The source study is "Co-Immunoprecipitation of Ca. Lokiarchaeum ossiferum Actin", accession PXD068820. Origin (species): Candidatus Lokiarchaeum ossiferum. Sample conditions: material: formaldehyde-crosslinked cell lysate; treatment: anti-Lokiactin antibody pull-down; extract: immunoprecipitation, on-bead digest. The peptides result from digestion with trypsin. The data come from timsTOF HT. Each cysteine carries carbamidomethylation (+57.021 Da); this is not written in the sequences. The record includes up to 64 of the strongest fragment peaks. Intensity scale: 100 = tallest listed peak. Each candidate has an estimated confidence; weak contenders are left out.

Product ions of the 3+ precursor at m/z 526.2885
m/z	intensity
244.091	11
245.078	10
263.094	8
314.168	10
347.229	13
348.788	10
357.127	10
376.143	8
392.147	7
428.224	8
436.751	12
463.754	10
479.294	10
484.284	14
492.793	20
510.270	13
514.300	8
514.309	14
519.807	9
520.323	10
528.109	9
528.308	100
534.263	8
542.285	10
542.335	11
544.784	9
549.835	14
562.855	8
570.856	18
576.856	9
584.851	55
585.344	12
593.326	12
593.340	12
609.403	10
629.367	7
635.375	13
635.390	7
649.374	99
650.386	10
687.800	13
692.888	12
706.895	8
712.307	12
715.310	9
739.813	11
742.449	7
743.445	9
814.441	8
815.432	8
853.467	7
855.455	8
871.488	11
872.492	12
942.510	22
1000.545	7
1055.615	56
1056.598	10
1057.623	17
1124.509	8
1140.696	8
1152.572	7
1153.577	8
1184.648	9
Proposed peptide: KISKGDIELAIENF, very high
Elemental formula: C71H117N17O23 | Calculated mass: 1575.8508 Da | Intensity explained: 41% | Bond coverage: 7 of 13 | Source protein: DNA-binding protein HMt-2 (NEF87_003444, A0ABY6HXH5) | Residues: 59-72 | Neutral mass: 1575.844 Da
Assigned peaks: 392.147 [y3-NH3], 484.284 [b9-NH3++], 492.793 [b9++], 528.308 [b10++], 584.851 [b11++], 629.367 [b6], 649.374 [b12++], 742.449 [b7], 853.467 [b8-H2O], 871.488 [b8], 1055.615 [b10]